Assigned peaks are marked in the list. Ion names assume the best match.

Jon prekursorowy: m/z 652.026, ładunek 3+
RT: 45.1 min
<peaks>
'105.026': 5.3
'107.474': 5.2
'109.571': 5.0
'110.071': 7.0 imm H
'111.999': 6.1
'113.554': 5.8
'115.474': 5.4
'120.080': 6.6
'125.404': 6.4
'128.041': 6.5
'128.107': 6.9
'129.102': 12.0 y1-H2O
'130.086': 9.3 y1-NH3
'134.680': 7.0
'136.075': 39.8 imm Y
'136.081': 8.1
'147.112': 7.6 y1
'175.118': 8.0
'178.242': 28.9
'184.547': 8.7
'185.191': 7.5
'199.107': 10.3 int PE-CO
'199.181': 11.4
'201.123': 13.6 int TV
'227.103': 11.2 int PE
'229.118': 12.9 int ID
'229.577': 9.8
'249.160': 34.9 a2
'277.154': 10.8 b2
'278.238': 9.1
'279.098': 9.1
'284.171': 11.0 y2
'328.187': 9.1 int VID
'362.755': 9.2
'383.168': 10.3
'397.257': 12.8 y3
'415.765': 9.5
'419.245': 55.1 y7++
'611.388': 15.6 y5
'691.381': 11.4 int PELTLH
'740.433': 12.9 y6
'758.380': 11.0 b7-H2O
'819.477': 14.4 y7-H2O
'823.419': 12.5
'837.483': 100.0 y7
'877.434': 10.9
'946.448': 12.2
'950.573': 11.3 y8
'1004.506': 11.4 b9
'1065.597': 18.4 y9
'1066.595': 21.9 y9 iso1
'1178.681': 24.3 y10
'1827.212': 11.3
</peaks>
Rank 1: IYGQNTVIDIPELTLHK (prob. 0.99)
Molecular formula: C89H144N22O27; Intensity explained: 68%; Bonds covered: 10 of 16; Precursor neutral mass: 1953.056 Da; Order taken from the database: I1-Y2, G3-V7, L13-T14

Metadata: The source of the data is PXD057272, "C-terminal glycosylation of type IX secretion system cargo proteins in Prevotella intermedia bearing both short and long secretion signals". In terms of species, the sample is from Prevotella intermedia ATCC 25611 = DSM 20706. Sample conditions: strain: ATCC 25611; medium: brain-heart infusion and tryptic soy broth with hemin, vitamin K and cysteine; time: 24 h growth. Protease for the digest: trypsin. Instrument: Orbitrap Fusion Lumos.